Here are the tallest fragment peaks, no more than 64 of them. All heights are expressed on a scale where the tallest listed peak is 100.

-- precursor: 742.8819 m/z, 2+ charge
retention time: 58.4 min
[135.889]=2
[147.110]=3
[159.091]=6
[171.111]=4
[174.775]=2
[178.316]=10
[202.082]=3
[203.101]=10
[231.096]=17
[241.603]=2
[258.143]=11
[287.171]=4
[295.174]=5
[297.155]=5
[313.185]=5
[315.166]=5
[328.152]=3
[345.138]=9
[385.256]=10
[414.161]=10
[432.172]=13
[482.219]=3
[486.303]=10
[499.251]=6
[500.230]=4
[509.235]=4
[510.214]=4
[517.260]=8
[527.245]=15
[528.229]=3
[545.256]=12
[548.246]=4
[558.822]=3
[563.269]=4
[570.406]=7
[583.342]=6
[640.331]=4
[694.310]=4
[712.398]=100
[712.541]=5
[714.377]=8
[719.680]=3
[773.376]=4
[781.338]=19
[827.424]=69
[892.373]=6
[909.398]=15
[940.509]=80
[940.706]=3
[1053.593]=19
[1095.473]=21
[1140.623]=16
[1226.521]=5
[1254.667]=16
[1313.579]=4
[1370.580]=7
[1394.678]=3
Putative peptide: TENSLIDPETPLR
Confidence: 99%
Mass error: -1.7 ppm | Intensity explained: 68% | Bonds covered: 8 of 12 | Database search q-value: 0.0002 | Order taken from the database: T1-E2, P8-E9, P11-R13
Labelled peaks:
NS internal	202.082
a2	203.101
b2	231.096
NSL-H2O internal	297.155
NSL internal	315.166
PET internal	328.152
b3	345.138
y3	385.256
b4-H2O	414.161
b4	432.172
y4	486.303
a5	517.260
b5-H2O	527.245
b5-NH3	528.229
b5	545.256
b6-H2O	640.331
y6	712.398
y7	827.424
y8	940.509
y9	1053.593
y10	1140.623
y11	1254.667
Probably mixed in: IGSMWQSMTDAEK (2+), giving b2 171.111, b3 258.143, y5 563.269, y6 694.310, y7 781.338, y8 909.398, y9 1095.473, y10 1226.521

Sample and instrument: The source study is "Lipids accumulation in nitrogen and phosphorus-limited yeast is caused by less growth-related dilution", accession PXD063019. Species listed for the study: Yarrowia lipolytica and Rhodotorula toruloides. Conditions of this sample: strain: IFO0880; material: cells; method: label-free data-dependent acquisition, Orbitrap Fusion Lumos. Proteolysis was carried out with trypsin. MS/MS fragmentation: HCD.